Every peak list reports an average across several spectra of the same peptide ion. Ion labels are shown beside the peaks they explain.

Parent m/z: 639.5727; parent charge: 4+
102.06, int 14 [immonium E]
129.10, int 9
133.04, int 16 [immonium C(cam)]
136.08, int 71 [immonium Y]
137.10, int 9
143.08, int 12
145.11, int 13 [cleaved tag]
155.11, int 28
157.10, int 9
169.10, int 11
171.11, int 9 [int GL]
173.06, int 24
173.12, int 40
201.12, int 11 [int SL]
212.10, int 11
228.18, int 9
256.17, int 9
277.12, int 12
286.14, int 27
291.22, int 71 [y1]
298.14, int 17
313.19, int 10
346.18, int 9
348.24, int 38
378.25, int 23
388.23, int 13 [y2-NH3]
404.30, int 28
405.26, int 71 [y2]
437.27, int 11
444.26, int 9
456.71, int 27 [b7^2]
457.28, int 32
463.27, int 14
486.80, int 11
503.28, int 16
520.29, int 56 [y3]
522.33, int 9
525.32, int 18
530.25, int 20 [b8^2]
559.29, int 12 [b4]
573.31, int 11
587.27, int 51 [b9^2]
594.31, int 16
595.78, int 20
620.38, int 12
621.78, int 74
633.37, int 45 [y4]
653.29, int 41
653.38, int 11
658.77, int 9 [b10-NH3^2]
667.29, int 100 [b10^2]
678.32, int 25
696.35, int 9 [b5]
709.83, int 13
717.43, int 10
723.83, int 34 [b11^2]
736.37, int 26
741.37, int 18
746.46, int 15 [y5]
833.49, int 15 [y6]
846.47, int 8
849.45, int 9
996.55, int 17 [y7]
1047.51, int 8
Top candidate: [iTRAQ4plex]-DEGLHTDFNC[Carbamidomethyl]LIYSLLDNK[iTRAQ4plex] - very strong
Order taken from the database: D1-L4, T6-D7

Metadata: Species: Plasmodium falciparum. The data were collected using HCD fragmentation.